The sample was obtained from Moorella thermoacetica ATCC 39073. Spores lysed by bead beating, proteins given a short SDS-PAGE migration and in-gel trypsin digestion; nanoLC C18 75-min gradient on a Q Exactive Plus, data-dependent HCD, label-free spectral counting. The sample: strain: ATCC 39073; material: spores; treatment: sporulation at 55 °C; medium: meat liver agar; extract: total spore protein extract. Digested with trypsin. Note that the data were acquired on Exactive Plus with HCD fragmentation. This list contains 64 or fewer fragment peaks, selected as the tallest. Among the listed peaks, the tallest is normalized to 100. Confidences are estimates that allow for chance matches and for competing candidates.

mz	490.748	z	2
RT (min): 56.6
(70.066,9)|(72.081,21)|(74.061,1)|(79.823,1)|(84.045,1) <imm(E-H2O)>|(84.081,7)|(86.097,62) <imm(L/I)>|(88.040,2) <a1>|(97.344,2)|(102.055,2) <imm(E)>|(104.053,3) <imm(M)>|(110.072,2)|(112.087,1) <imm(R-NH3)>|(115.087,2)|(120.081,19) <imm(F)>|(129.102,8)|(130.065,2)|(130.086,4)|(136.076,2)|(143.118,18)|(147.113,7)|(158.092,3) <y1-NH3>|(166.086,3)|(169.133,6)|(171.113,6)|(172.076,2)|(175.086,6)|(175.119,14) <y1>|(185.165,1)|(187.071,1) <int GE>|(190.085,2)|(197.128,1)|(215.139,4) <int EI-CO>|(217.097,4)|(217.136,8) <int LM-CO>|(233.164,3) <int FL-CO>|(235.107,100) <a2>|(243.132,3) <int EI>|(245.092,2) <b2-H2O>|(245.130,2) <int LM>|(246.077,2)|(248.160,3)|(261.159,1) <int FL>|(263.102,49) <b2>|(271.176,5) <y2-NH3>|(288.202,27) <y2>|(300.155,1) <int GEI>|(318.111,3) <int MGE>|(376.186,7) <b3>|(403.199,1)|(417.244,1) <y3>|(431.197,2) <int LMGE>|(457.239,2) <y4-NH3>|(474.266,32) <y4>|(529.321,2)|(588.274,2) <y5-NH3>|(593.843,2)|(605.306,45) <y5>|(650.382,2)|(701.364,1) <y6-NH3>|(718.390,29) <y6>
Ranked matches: {"DFLMGEIR": "confident, 99%"}
Mods: none | Formula: C43H69N11O13S | Calculated monoisotopic mass: 979.4797 Da | Neutral mass: 979.481 Da | Order not fixed by the main ion series: D1-F2